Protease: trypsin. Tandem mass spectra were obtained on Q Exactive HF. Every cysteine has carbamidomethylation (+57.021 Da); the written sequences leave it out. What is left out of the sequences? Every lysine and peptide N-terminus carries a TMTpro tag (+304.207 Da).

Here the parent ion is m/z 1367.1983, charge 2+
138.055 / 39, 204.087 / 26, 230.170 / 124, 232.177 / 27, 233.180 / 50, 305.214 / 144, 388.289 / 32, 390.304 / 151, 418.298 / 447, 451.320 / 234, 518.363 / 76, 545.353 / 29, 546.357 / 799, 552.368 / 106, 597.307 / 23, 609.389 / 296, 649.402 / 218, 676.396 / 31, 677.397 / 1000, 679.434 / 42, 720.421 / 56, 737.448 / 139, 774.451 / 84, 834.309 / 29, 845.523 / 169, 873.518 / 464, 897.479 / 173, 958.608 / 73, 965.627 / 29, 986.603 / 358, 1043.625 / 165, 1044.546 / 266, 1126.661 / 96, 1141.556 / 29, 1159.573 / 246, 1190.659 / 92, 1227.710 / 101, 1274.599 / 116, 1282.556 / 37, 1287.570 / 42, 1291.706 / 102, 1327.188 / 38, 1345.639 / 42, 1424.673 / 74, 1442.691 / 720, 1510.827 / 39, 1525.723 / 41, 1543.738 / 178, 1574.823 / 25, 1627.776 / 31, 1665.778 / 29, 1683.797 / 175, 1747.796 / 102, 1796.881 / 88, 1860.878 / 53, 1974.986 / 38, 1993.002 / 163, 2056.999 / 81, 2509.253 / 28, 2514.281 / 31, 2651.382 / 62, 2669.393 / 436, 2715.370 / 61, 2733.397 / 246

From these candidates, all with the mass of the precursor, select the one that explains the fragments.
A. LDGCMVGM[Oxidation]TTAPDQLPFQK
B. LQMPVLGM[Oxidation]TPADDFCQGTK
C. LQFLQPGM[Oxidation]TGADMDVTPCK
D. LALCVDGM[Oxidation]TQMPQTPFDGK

Chosen: B (LQMPVLGM[Oxidation]TPADDFCQGTK).

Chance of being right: 99%
Assigned peaks: tag ion (305.21), a1 (390.30), b1 (418.30), y1 (451.32), a2 (518.36), b2 (546.36), y2 (552.37), y3 (609.39), a3 (649.40), b3 (677.40), y4-NH3 (720.42), y4 (737.45), b4 (774.45), a5 (845.52), b5 (873.52), y5 (897.48), a6 (958.61), b6 (986.60), b7 (1043.63), y6 (1044.55), b8-CH4SO (1126.66), y7-H2O (1141.56), y7 (1159.57), b8 (1190.66), b9-CH4SO (1227.71), y8 (1274.60), b9 (1291.71), y9 (1345.64), y10-H2O (1424.67), y10 (1442.69), b12-CH4SO (1510.83), y11-H2O (1525.72), y11 (1543.74), b12 (1574.82), y13-CH4SO (1683.80), y13 (1747.80), y14-CH4SO (1796.88), y14 (1860.88), y16-CH4SO (1993.00), y16 (2057.00), p (2733.40)